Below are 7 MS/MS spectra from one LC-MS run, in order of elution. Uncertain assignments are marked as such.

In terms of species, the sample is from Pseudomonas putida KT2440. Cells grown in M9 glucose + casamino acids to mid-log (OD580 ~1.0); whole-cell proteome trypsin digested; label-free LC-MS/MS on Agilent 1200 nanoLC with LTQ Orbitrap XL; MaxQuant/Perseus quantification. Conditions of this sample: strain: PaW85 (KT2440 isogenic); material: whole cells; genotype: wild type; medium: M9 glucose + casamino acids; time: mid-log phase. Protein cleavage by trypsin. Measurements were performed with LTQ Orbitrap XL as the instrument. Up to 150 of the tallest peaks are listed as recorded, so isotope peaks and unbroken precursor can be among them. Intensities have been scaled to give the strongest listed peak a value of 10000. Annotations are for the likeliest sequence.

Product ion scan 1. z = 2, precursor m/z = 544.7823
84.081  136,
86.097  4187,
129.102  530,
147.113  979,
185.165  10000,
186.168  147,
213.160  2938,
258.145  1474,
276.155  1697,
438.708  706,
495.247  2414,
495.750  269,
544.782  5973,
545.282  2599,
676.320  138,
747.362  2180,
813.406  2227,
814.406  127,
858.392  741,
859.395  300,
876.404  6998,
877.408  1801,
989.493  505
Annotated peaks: 147.113 [y1], 276.155 [y2], 676.320 [y5], 747.362 [y6], 876.404 [y7], 438.708 [y7 2+], 989.493 [y8], 495.247 [y8 2+], 213.160 [b2], 813.406 [b7], 129.102 [y1-H2O], 258.145 [y2-H2O], 858.392 [y7-H2O], 185.165 [a2], 544.782 [precursor 2+], 84.081 [immonium K-NH3], 86.097 [immonium L/I], 186.168 [a2 isotope], 495.750 [y8 2+ isotope], 545.282 [precursor 2+ isotope], 814.406 [b7 isotope], 859.395 [y7-H2O isotope], 877.408 [y7 isotope]
Plausible peptides:
1. VIEAERDEK - 99%
Matched intensity: 100%; Organism: Pseudomonas putida; Observed mass: 1087.550 Da

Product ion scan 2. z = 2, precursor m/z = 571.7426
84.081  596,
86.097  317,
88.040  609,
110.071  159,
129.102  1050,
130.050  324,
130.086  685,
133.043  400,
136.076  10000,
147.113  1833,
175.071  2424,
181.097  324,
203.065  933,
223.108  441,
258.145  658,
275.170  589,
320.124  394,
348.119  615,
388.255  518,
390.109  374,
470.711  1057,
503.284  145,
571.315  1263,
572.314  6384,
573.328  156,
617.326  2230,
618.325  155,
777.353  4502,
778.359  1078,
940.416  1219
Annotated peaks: 147.113 [y1], 275.170 [y2], 388.255 [y3], 503.284 [y4], 617.326 [y5], 777.353 [y6], 940.416 [y7], 470.711 [y7 2+], 203.065 [b2], 129.102 [y1-H2O], 130.086 [y1-NH3], 258.145 [y2-NH3], 348.119 [b3-H2O], 88.040 [a1], 175.071 [a2], 390.109 [internal-C[Carbamidomethyl]ND], 84.081 [immonium K-NH3], 86.097 [immonium L/I], 133.043 [immonium C(cam)], 136.076 [immonium Y], 618.325 [y5 isotope], 778.359 [y6 isotope]
Plausible peptides:
1. DSYC[Carbamidomethyl]NDLQK - 99%
Matched intensity: 77%; Organism: Pseudomonas putida; Observed mass: 1141.471 Da

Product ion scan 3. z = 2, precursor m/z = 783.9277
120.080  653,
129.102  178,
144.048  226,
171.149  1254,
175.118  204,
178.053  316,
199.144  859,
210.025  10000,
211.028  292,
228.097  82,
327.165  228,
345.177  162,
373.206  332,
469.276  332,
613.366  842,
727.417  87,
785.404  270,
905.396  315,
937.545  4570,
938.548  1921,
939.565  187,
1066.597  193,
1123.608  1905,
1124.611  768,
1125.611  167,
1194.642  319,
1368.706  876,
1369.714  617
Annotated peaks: 175.118 [y1], 613.366 [y5], 937.545 [y8], 469.276 [y8 2+], 1123.608 [y10], 1194.642 [y11], 1368.706 [y13], 199.144 [b2], 373.206 [b4], 171.149 [a2], 345.177 [internal-VSSA], 938.548 [y8 isotope], 1124.611 [y10 isotope], 1125.611 [y10 2nd isotope], 1369.714 [y13 isotope]
Plausible peptides:
1. VVSSAGEPLNPEVIR - 99%
Matched intensity: 54%; Organism: Pseudomonas putida; Observed mass: 1565.841 Da

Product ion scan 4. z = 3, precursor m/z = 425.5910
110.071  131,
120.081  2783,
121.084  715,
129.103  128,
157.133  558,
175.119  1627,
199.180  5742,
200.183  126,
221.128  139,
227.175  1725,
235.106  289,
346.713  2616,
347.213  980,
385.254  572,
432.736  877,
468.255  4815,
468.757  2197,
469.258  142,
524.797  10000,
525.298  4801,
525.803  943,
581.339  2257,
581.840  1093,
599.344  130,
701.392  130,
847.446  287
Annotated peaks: 175.119 [y1], 346.713 [y5 2+], 432.736 [y7 2+], 468.255 [y8 2+], 524.797 [y9 2+], 581.339 [y10 2+], 227.175 [b2], 847.446 [y7-NH3], 199.180 [a2], 120.081 [immonium F], 121.084 [immonium F isotope], 200.183 [a2 isotope], 347.213 [y5 2+ isotope], 468.757 [y8 2+ isotope], 469.258 [y8 2+ 2nd isotope], 525.298 [y9 2+ isotope], 525.803 [y9 2+ 2nd isotope], 581.840 [y10 2+ isotope]
Plausible peptides:
1. LLIAGDTLFRR - 99%
Matched intensity: 95%; Organism: Pseudomonas putida; Observed mass: 1273.751 Da

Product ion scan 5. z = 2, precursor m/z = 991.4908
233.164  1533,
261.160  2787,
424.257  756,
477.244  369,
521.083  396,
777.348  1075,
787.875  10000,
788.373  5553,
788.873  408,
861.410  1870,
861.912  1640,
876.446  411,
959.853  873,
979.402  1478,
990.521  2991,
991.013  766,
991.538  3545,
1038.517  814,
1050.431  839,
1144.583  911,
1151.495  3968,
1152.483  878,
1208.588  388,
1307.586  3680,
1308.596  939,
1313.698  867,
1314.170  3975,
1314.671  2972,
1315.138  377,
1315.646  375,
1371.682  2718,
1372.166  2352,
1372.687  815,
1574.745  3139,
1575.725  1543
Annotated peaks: 477.244 [y4], 777.348 [y7], 979.402 [y9], 1151.495 [y11], 1307.586 [y13], 1574.745 [y16], 787.875 [y16 2+], 861.410 [y17 2+], 261.160 [b2], 1575.725 [b16-NH3], 233.164 [a2], 424.257 [internal-PGLGV], 788.373 [y16 2+ isotope], 788.873 [y16 2+ 2nd isotope], 861.912 [y17 2+ isotope], 1308.596 [y13 isotope]
Plausible peptides:
1. FLFPGLGVTASDGQDSQSR - 90%
Matched intensity: 60%; Organism: Pseudomonas putida; Observed mass: 1980.967 Da

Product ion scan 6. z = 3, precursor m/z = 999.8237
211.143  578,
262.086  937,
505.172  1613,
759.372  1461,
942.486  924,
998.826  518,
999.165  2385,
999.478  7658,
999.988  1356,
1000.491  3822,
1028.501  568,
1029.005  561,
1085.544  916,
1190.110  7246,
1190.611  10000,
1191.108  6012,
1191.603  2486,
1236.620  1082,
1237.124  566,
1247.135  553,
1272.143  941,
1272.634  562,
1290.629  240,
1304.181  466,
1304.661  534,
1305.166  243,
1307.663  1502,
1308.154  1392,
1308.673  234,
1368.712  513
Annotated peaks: 759.372 [y9], 1028.501 [y20 2+], 1190.110 [y23 2+], 1304.181 [y25 2+], 1368.712 [y26 2+], 262.086 [b2], 211.143 [internal-LP], 1029.005 [y20 2+ isotope], 1190.611 [y23 2+ isotope], 1191.108 [y23 2+ 2nd isotope], 1191.603 [y23 2+ 3rd isotope]
Plausible peptides:
1. TC[Carbamidomethyl]EDLPIIFDVTHALQNRDPSGAASGGR - 40%
2. TC[Carbamidomethyl]QDLPIIFDVTHALQNRDPSGAASGGR isolated at M+1 - 20%
More than one peptide fits the precursor and some of the fragments.
Observed mass: 2996.449 Da

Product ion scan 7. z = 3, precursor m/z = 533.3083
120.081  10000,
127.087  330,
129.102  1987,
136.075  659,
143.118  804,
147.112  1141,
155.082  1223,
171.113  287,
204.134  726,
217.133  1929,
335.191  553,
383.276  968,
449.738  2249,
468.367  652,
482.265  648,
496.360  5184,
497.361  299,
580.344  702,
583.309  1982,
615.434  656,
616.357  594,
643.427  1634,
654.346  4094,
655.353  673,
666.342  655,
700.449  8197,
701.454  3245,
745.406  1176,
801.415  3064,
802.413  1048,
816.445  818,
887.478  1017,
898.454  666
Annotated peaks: 147.112 [y1], 335.191 [y3], 482.265 [y4], 583.309 [y5], 654.346 [y6], 801.415 [y7], 898.454 [y8], 449.738 [y8 2+], 383.276 [b3], 496.360 [b4], 643.427 [b5], 700.449 [b6], 129.102 [y1-H2O], 127.087 [b2-NH3 2+], 468.367 [a4], 615.434 [a5], 155.082 [internal-GP], 120.081 [immonium F], 497.361 [b4 isotope], 655.353 [y6 isotope], 701.454 [b6 isotope], 802.413 [y7 isotope]
Plausible peptides:
1. RLILFGPFATFSTK - 99%
Matched intensity: 84%; Organism: Pseudomonas putida; Observed mass: 1596.903 Da